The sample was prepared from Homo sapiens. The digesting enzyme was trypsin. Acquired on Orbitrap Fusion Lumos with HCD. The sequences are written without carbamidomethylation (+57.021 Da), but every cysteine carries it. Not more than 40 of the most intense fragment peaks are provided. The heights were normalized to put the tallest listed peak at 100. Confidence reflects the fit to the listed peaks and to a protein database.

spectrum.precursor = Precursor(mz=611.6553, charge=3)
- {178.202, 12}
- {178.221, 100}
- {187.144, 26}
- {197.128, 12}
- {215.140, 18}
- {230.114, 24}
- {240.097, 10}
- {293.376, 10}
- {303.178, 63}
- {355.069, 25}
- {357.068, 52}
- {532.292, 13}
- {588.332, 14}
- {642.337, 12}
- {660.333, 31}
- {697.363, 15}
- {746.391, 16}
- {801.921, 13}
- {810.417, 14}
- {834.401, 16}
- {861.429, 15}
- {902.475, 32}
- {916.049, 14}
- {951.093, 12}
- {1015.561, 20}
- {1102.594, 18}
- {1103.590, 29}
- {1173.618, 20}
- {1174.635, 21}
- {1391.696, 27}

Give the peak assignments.
187.144 is a2; 197.128 is b2-H2O; 215.140 is b2; 303.178 is y2; 642.337 is b6-H2O; 660.333 is b6; 902.475 is y6; 1015.561 is y7; 1102.594 is y8; 1173.618 is b10; 1391.696 is y11

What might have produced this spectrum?
1. ITQVSMASLK[+114.0429]ELDQR (99%)

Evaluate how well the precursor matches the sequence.
Error in ppm: -1.2 (calculated m/z 611.6560).